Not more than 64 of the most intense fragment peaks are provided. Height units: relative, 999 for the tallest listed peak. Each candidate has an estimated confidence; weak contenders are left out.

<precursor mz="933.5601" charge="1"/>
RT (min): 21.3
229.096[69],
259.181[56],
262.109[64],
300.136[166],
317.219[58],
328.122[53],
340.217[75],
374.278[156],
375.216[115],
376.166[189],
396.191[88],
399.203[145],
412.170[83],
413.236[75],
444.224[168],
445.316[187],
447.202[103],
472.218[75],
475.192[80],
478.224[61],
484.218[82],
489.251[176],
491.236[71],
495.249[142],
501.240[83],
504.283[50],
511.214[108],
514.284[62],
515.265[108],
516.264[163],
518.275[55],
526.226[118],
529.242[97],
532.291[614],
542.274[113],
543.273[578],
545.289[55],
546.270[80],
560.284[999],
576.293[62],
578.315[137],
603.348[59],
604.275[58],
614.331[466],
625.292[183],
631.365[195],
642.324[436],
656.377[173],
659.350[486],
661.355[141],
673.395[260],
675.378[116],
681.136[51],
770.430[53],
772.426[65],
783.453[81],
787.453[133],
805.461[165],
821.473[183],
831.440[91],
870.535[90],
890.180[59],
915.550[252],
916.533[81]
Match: LFNNAVKK - 0.99
Mods: none | Calculated mass: 932.5444 Da | Precursor mass error: +9.1 ppm | Matched intensity: 58% | Cleavages seen: 6 of 7 | Order not fixed by the main ion series: L1-F2
Fragment assignments:
374.278 y3+
445.316 y4+
673.395 y6+
375.216 b3+
489.251 b4+
560.284 b5+
659.350 b6+
787.453 b7+
656.377 y6-NH3+
472.218 b4-NH3+
542.274 b5-H2O+
543.273 b5-NH3+
642.324 b6-NH3+
770.430 b7-NH3+
532.291 a5+
631.365 a6+
915.550 precursor-H2O+
916.533 precursor-NH3+
229.096 internal NN
300.136 internal NNA
376.166 internal FNN
399.203 internal NNAV
447.202 internal FNNA

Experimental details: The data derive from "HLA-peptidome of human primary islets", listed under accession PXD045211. Organism(s): Homo sapiens. Experimental condition: material: pancreatic islets; clinical group: non-diabetic donor; treatment: none (untreated); extract: HLA class I-bound peptides (W6/32 immunoprecipitation). The workflow contained no protease digestion step. What were the spectra measured on? timsTOF SCP.